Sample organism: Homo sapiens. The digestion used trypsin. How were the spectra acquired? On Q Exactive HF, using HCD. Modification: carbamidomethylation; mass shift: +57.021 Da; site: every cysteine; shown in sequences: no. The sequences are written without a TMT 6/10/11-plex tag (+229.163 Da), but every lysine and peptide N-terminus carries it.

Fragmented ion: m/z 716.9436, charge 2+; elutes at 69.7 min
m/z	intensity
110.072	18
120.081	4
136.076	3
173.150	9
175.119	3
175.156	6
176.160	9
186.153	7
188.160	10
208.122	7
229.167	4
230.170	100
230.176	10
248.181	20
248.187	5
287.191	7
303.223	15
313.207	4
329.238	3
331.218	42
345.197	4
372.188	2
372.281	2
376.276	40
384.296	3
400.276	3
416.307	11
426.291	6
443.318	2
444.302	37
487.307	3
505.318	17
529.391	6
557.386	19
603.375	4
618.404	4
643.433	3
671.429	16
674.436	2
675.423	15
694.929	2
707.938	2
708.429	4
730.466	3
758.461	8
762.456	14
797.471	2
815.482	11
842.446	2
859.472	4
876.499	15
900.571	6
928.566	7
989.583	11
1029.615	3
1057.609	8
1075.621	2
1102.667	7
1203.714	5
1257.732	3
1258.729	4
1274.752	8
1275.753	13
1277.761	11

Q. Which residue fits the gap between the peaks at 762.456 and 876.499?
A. Gap of 114.043 observed, consistent with residue mass 114.043 for asparagine (N).

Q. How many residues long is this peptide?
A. It has 9 residues.

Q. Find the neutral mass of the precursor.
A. First m/z − 1.00728, then × 2: 1431.873 Da.

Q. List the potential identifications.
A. TLLNSGLEK
Assignment confidence: 0.99

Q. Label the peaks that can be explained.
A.
- 376.276: y1
- 505.318: y2
- 618.404: y3
- 675.423: y4
- 762.456: y5
- 876.499: y6
- 989.583: y7
- 1102.667: y8
- 331.218: b1
- 444.302: b2
- 557.386: b3
- 671.429: b4
- 758.461: b5
- 815.482: b6
- 928.566: b7
- 1057.609: b8
- 487.307: y2-H2O
- 859.472: y6-NH3
- 426.291: b2-H2O
- 797.471: b6-H2O
- 303.223: a1
- 416.307: a2
- 529.391: a3
- 643.433: a4
- 730.466: a5
- 900.571: a7
- 1029.615: a8
- 707.938: precursor-H2O++
- 708.429: precursor-NH3++
- 372.188: internal-LNSG
- 230.170: whole tag

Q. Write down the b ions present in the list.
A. b1, b2, b3, b4, b5, b6, b7 and b8.